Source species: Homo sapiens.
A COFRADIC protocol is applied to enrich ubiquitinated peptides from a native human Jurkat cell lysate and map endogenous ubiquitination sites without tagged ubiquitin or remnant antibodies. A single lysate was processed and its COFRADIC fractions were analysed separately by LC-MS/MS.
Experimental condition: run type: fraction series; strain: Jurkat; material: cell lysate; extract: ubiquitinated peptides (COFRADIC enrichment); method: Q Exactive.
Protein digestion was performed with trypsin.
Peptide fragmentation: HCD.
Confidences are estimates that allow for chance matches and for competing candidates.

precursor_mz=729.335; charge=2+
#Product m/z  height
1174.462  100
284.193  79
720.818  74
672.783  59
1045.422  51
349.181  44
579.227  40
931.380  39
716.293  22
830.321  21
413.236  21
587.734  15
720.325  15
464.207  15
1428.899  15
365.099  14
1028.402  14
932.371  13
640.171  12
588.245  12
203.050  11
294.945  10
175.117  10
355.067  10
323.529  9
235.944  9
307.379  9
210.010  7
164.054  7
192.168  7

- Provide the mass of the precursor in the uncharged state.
  The calculation (m/z − 1.00728) × 2 returns 1456.655 Da.

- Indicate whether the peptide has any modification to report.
  Yes. What should be reported: acetylation on the N-terminus.

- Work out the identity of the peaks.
  175.117,y1
349.181,y3
464.207,y4
579.227,y5
716.293,y6
931.380,y8
1045.422,y9
1174.462,y10
587.734,y10 2+
284.193,b2
413.236,b3
1028.402,y9-NH3
720.325,prec-H2O 2+
720.818,prec-NH3 2+

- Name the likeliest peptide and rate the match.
  [Acetyl]-LKENTNHDDSSR 98%

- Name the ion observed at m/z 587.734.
  The signal at m/z 587.734 is annotated y10 2+: the last 10 residues (ENTNHDDSSR), charge 2+.

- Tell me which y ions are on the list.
  y1, y3, y4, y5, y6, y8, y9 and y10.

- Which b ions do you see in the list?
  b2 and b3.

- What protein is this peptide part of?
  Chromodomain-helicase-DNA-binding protein 1 (CHD1, O14646), residues 1530 to 1541.